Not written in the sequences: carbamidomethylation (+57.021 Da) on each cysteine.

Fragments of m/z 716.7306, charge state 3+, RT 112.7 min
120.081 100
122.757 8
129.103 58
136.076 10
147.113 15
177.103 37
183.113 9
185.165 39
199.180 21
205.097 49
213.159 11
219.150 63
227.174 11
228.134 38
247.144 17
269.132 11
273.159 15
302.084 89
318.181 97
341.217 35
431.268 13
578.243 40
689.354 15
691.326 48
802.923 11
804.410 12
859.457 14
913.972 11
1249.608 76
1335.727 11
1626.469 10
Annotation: F immonium 120.081 | y1-H2O 129.103 | y1 147.113 | a2 177.103 | internal LI-CO 199.180 | b2 205.097 | internal LI 227.174 | internal LN 228.134 | b3 318.181 | internal ILN 341.217 | b4 431.268 | y5 578.243 | y12++ 689.354 | y6 691.326 | y14++ 802.923 | y7 804.410 | y15++ 859.457 | y11 1249.608
Proposed sequence: GFLILNLKPSNFLLSDNDK - 0.99
Modifications: none; Monoisotopic mass: 2147.1627 Da; Matched intensity: 69%; Residues whose order the peaks leave open: G1-F2, N6-L7, P9-F12, S15-D18

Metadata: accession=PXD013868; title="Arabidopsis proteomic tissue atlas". The analysed material came from Arabidopsis thaliana. Experimental condition: strain: Columbia-0; genotype: wild type. Digest: trypsin. Spectra were recorded on Q Exactive HF using HCD fragmentation.